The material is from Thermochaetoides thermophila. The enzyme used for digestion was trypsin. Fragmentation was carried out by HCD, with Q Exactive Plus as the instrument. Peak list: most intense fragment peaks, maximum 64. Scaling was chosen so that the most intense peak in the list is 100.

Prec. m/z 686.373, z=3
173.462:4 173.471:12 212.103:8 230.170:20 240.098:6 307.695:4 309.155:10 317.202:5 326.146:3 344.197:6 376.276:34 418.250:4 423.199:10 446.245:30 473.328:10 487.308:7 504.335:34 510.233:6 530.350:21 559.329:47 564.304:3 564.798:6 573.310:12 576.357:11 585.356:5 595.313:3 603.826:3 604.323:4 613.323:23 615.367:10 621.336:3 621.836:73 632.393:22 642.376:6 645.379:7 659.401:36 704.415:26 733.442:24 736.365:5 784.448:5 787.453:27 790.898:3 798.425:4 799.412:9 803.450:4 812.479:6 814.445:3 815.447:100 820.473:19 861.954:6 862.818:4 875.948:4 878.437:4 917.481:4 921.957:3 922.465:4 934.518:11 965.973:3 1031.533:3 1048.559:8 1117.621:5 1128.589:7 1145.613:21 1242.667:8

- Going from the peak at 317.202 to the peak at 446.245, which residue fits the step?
  Gap 129.043: glutamate (E), residue mass 129.043.

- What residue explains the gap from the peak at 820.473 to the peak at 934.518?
  Difference 114.045, in line with asparagine (N) (residue mass 114.043).

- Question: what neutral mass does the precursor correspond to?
  Taking the proton mass 1.00728 off the m/z and then multiplying by 3 gives 2056.097 Da.

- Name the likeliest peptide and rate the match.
  [TMT6plex]-SELQQPPNNSTQQK[TMT6plex]
Probability: 99%

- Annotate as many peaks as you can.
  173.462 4 unassigned
173.471 12 unassigned
212.103 8 PN internal
230.170 20 cleaved tag
240.098 6 unassigned
307.695 4 unassigned
309.155 10 PPN internal
317.202 5 b1+
326.146 3 PNN internal
344.197 6 unassigned
376.276 34 y1+
418.250 4 a2+
423.199 10 PPNN internal
446.245 30 b2+
473.328 10 unassigned
487.308 7 y2-NH3+
504.335 34 y2+
510.233 6 PPNNS internal
530.350 21 unassigned
559.329 47 b3+
564.304 3 y8-H2O++
564.798 6 y8-NH3++
573.310 12 y8++
576.357 11 unassigned
585.356 5 unassigned
595.313 3 unassigned
603.826 3 unassigned
604.323 4 unassigned
613.323 23 y9-NH3++
615.367 10 y3-NH3+
621.336 3 unassigned
621.836 73 y9++
632.393 22 y3+
642.376 6 unassigned
645.379 7 unassigned
659.401 36 unassigned
704.415 26 unassigned
733.442 24 y4+
736.365 5 unassigned
784.448 5 unassigned
787.453 27 a5+
790.898 3 unassigned
798.425 4 b5-NH3+
799.412 9 unassigned
803.450 4 y5-NH3+
812.479 6 unassigned
814.445 3 unassigned
815.447 100 b5+
820.473 19 y5+
861.954 6 y13-H2O++
862.818 4 unassigned
875.948 4 unassigned
878.437 4 unassigned
917.481 4 y6-NH3+
921.957 3 unassigned
922.465 4 unassigned
934.518 11 y6+
965.973 3 unassigned
1031.533 3 y7-NH3+
1048.559 8 y7+
1117.621 5 unassigned
1128.589 7 y8-NH3+
1145.613 21 y8+
1242.667 8 y9+